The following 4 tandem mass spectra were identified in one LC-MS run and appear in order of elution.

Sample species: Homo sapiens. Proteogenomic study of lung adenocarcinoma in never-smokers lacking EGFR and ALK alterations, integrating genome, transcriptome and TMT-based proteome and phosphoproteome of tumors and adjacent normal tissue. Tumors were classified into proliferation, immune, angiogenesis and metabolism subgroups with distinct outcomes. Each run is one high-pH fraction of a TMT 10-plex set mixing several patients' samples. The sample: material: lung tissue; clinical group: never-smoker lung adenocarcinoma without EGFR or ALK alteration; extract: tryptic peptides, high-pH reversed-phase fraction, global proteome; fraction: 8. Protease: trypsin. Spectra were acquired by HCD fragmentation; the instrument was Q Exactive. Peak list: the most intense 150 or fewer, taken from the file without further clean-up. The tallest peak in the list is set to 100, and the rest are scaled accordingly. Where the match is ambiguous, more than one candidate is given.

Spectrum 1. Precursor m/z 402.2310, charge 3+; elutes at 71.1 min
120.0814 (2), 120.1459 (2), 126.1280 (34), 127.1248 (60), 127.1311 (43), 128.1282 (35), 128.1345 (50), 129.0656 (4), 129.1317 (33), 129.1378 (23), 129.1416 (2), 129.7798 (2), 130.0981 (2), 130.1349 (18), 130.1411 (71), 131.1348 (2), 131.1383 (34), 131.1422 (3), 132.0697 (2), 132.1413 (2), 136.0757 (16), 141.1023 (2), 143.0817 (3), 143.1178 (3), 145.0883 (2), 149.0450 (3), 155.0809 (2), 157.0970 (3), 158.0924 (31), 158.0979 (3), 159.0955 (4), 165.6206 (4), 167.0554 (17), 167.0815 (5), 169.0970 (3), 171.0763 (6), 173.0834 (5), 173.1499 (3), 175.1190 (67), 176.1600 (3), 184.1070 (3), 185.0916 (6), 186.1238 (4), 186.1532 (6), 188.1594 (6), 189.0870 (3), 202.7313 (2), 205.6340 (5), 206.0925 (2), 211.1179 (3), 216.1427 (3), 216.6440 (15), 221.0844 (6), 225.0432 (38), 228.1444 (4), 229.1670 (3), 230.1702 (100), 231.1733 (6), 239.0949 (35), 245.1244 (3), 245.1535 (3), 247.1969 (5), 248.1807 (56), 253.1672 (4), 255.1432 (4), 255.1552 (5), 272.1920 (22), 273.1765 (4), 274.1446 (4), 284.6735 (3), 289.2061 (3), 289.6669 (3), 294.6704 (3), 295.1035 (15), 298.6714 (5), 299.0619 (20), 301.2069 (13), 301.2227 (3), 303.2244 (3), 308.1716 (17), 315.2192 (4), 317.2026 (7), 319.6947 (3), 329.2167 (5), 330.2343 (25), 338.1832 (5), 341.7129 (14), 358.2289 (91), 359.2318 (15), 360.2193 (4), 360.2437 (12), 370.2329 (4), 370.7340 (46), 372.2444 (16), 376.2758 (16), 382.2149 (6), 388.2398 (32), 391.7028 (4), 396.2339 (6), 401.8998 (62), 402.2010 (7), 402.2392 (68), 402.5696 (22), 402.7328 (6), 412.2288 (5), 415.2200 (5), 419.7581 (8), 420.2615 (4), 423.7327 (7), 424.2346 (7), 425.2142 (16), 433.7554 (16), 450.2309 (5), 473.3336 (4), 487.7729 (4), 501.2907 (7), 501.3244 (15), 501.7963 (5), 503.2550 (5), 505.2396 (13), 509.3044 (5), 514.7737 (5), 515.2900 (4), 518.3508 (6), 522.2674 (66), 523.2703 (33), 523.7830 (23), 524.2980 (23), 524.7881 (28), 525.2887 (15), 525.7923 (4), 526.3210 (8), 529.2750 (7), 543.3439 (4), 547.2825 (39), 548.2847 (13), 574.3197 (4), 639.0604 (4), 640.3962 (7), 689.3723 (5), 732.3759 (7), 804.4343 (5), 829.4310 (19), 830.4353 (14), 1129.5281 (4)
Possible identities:
- (+229.16)-QPARPSYR with an M+1 precursor: 0.99
Protein match: Fibronectin type III domain-containing protein 1 (FNDC1, Q4ZHG4) | Position in protein: 1314-1321
Assigned peaks:
* 126.1280 = tag reporter
* 127.1248 = tag reporter
* 127.1311 = tag reporter
* 128.1282 = tag reporter
* 128.1345 = tag reporter
* 129.1317 = tag reporter
* 129.1378 = tag reporter
* 129.1416 = tag reporter
* 130.1349 = tag reporter
* 130.1411 = tag reporter
* 131.1348 = tag reporter
* 131.1383 = tag reporter
* 131.1422 = tag reporter
* 132.1413 = tag reporter M+1
* 136.0757 = imm Y
* 158.0924 = y1-17
* 159.0955 = y1-17 M+1
* 175.1190 = y1
* 230.1702 = whole tag
* 231.1733 = whole tag M+1
* 330.2343 = a1
* 338.1832 = y2
* 341.7129 = b4^2
* 358.2289 = b1
* 359.2318 = b1 M+1
* 401.8998 = prec^3
* 412.2288 = internal ARPS
* 415.2200 = y7-17^2
* 423.7327 = y7^2
* 424.2346 = y7^2 M+1
* 425.2142 = y3
* 433.7554 = b6^2
* 505.2396 = y4-17
* 515.2900 = b7^2
* 522.2674 = y4
* 523.2703 = y4 M+1
* 526.3210 = b3
* 732.3759 = y6-17
* 829.4310 = y7-17
* 830.4353 = y7-17 M+1

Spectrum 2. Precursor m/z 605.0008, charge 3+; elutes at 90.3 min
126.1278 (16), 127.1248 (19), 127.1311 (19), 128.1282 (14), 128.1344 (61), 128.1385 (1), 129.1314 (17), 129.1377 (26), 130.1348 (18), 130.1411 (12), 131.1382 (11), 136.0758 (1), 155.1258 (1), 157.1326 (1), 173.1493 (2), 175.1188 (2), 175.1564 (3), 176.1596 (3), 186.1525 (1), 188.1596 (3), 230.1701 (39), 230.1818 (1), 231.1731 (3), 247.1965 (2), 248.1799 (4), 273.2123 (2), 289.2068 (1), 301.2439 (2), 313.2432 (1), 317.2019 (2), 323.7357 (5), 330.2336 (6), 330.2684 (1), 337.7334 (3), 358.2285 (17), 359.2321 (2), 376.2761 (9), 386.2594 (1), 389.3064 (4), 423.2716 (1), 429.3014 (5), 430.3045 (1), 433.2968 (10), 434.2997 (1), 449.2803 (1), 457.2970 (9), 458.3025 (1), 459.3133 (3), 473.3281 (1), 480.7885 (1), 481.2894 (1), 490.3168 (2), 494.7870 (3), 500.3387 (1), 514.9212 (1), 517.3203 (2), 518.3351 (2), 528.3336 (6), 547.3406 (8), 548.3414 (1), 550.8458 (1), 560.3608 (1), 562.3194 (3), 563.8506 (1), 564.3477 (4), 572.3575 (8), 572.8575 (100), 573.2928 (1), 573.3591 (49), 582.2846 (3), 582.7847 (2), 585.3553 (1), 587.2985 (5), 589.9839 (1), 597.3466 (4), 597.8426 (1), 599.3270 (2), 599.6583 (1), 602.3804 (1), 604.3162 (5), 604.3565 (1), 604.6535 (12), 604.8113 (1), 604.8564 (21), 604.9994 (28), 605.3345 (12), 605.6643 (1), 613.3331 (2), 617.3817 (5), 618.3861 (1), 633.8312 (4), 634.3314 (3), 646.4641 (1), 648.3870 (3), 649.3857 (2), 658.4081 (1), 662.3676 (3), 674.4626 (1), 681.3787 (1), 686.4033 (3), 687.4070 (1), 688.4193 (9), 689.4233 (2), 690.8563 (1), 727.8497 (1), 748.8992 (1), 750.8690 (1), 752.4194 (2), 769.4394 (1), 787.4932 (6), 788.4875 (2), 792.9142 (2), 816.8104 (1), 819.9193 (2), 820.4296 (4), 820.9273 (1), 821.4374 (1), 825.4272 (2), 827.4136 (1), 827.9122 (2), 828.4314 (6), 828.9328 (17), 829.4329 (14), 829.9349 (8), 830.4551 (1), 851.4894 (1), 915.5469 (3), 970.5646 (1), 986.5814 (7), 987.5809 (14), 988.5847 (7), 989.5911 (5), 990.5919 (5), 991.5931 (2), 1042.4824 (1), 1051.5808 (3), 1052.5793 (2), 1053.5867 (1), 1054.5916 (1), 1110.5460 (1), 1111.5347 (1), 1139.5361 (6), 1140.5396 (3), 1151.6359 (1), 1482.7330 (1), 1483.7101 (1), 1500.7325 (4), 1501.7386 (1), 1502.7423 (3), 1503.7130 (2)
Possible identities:
- (+229.16)-SK(+229.16)PGC(+57.02)YDNGK(+229.16): 0.90
Mass error: -0.2 ppm | Protein match: Fibronectin (FN1, P02751) | Position in protein: 48-57
Assigned peaks:
* 126.1278 = tag reporter
* 127.1248 = tag reporter
* 127.1311 = tag reporter
* 128.1282 = tag reporter
* 128.1344 = tag reporter
* 128.1385 = tag reporter
* 129.1314 = tag reporter
* 129.1377 = tag reporter
* 130.1348 = tag reporter
* 130.1411 = tag reporter
* 131.1382 = tag reporter
* 136.0758 = imm Y
* 230.1701 = whole tag
* 231.1731 = whole tag M+1
* 289.2068 = a1
* 317.2019 = b1
* 337.7334 = b2^2
* 376.2761 = y1
* 386.2594 = b3^2
* 433.2968 = y2
* 434.2997 = y2 M+1
* 494.7870 = b5^2
* 547.3406 = y3
* 548.3414 = y3 M+1
* 599.3270 = prec-17^3
* 599.6583 = prec-17^3 M+1
* 604.9994 = prec^3
* 605.3345 = prec^3 M+1
* 605.6643 = prec^3 M+2
* 633.8312 = b7^2
* 634.3314 = b7^2 M+1
* 646.4641 = a2
* 662.3676 = y4
* 674.4626 = b2
* 690.8563 = b8^2
* 748.8992 = y9^2
* 825.4272 = y5
* 1042.4824 = y7
* 1139.5361 = y8
* 1140.5396 = y8 M+1
* 1151.6359 = b6

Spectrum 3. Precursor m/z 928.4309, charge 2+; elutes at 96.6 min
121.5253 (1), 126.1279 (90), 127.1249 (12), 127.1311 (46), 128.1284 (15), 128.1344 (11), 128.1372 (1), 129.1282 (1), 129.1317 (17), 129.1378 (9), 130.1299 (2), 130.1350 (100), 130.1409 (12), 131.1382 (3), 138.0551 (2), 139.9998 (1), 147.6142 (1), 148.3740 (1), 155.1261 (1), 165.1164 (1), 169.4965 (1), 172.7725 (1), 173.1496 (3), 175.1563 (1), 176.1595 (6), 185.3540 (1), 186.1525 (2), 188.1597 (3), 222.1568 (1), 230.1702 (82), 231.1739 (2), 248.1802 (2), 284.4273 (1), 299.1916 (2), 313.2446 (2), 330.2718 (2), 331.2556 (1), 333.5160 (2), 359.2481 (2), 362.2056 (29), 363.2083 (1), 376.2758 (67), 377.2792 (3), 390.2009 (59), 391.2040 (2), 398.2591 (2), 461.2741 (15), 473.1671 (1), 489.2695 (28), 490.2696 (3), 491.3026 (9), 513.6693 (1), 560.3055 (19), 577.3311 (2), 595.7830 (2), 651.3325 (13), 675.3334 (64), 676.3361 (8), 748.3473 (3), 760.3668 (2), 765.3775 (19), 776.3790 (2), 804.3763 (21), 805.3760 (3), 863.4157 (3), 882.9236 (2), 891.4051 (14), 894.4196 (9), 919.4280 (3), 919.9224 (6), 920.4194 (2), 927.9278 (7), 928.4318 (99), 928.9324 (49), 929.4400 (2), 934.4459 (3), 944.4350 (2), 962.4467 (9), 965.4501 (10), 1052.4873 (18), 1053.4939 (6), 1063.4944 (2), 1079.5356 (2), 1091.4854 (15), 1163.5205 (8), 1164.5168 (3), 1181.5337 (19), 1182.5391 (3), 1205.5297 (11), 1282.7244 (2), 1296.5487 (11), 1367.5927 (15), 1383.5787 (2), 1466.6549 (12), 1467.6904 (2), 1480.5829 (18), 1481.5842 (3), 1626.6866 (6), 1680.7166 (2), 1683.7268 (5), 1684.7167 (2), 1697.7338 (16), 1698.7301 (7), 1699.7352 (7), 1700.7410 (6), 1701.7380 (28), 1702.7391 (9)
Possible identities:
- (+229.16)-C(+57.02)VADESAENC(+57.02)DK(+229.16): 0.99
Mass error: -1.1 ppm | Protein match: Albumin (ALB, P02768) | Position in protein: 77-88
Assigned peaks:
* 126.1279 = tag reporter
* 127.1249 = tag reporter
* 127.1311 = tag reporter
* 128.1284 = tag reporter
* 128.1344 = tag reporter
* 128.1372 = tag reporter
* 129.1282 = tag reporter
* 129.1317 = tag reporter
* 129.1378 = tag reporter
* 130.1299 = tag reporter
* 130.1350 = tag reporter
* 130.1409 = tag reporter
* 131.1382 = tag reporter
* 230.1702 = whole tag
* 231.1739 = whole tag M+1
* 359.2481 = y1-17
* 362.2056 = a1
* 363.2083 = a1 M+1
* 376.2758 = y1
* 377.2792 = y1 M+1
* 390.2009 = b1
* 391.2040 = b1 M+1
* 461.2741 = a2
* 489.2695 = b2
* 490.2696 = b2 M+1
* 491.3026 = y2
* 560.3055 = b3
* 651.3325 = y3
* 675.3334 = b4
* 676.3361 = b4 M+1
* 748.3473 = y4-17
* 765.3775 = y4
* 776.3790 = a5
* 804.3763 = b5
* 805.3760 = b5 M+1
* 863.4157 = a6
* 891.4051 = b6
* 894.4196 = y5
* 919.4280 = prec-18^2
* 919.9224 = prec-17^2
* 920.4194 = prec-17^2 M+1
* 928.4318 = prec^2
* 928.9324 = prec^2 M+1
* 929.4400 = prec^2 M+2
* 934.4459 = a7
* 944.4350 = b7-18
* 962.4467 = b7
* 965.4501 = y6
* 1052.4873 = y7
* 1053.4939 = y7 M+1
* 1063.4944 = a8
* 1091.4854 = b8
* 1163.5205 = y8-18
* 1164.5168 = y8-18 M+1
* 1181.5337 = y8
* 1182.5391 = y8 M+1
* 1205.5297 = b9
* 1296.5487 = y9
* 1367.5927 = y10
* 1466.6549 = y11
* 1480.5829 = b11
* 1481.5842 = b11 M+1

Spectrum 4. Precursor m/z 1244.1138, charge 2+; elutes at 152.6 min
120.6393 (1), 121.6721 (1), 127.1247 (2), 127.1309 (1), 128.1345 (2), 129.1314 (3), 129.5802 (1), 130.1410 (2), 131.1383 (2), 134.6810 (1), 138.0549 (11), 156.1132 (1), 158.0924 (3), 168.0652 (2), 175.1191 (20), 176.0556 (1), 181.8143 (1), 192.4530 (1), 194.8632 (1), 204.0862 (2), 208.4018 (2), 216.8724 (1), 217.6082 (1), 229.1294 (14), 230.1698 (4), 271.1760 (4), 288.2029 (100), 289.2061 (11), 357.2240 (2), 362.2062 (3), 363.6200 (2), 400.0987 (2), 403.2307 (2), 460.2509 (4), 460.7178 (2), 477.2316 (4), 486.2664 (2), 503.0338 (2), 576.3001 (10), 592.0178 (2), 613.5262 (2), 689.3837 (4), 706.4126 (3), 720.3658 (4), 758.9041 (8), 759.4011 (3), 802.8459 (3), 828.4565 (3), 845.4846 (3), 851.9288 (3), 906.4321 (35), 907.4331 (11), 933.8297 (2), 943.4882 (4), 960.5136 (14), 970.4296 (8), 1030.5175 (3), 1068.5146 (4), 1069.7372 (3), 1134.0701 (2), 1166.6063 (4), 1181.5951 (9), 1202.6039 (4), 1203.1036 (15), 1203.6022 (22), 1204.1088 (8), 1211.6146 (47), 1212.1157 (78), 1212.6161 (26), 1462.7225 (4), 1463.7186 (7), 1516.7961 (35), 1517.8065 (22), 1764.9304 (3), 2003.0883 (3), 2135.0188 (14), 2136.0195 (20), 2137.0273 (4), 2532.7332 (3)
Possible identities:
- (+229.16)-C(+57.02)SVIRDSLLQDGEFSM(+15.99)DLR with an M+1 precursor: 0.99
Protein match: Profilin-1 (PFN1, P07737) | Position in protein: 71-89
Assigned peaks:
* 127.1247 = tag reporter
* 127.1309 = tag reporter
* 128.1345 = tag reporter
* 129.1314 = tag reporter
* 130.1410 = tag reporter
* 131.1383 = tag reporter
* 158.0924 = y1-17
* 175.1191 = y1
* 230.1698 = whole tag
* 271.1760 = y2-17
* 288.2029 = y2
* 289.2061 = y2 M+1
* 362.2062 = a1
* 403.2307 = y3
* 477.2316 = b2
* 486.2664 = y4-64
* 576.3001 = b3
* 689.3837 = b4
* 720.3658 = y6-64
* 758.9041 = b11^2
* 759.4011 = b11^2 M+1
* 828.4565 = b5-17
* 845.4846 = b5
* 851.9288 = b13^2
* 906.4321 = y8-64
* 907.4331 = y8-64 M+1
* 943.4882 = b6-17
* 960.5136 = b6
* 970.4296 = y8
* 1030.5175 = b7-17
* 1211.6146 = prec-64^2
* 1212.1157 = prec-64^2 M+1
* 1212.6161 = prec-64^2 M+2
* 1462.7225 = y13-64
* 1463.7186 = y13-64 M+1
* 1516.7961 = b11
* 1517.8065 = b11 M+1
* 2135.0188 = b17-64
* 2136.0195 = b17-64 M+1
* 2137.0273 = b17-64 M+2